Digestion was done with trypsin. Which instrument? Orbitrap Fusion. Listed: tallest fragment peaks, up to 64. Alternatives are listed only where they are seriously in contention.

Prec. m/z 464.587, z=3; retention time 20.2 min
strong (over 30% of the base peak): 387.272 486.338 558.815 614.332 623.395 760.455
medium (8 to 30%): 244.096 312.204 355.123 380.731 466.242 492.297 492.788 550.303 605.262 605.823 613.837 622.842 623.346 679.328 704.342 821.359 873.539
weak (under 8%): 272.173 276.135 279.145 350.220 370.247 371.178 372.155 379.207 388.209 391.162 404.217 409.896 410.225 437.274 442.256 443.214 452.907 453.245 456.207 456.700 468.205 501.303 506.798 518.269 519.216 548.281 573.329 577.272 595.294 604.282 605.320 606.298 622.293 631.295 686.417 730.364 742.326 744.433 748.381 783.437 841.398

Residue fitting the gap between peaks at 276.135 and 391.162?
Here the gap is 115.027, a match for aspartate (D) with its residue mass of 115.027.

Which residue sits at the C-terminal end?
Arginine, i.e. R.

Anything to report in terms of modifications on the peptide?
No, none.

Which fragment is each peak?
387.272 = y(3); 486.338 = y(4); 623.395 = y(5); 312.204 = y(5)++; 760.455 = y(6); 380.731 = y(6)++; 873.539 = y(7); 437.274 = y(7)++; 501.303 = y(8)++; 558.815 = y(9)++; 622.842 = y(10)++; 276.135 = b(2); 391.162 = b(3); 519.216 = b(4); 370.247 = y(3)-NH3; 492.788 = y(8)-NH3++; 550.303 = y(9)-NH3++; 613.837 = y(10)-H2O++; 614.332 = y(10)-NH3++; 350.220 = internal HVL; 379.207 = internal QLH; 388.209 = internal LHH; 623.346 = y(10)++ 13C

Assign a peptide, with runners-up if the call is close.
FQDQLHHVLVR, confident, 99%

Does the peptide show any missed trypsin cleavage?
No missed sites.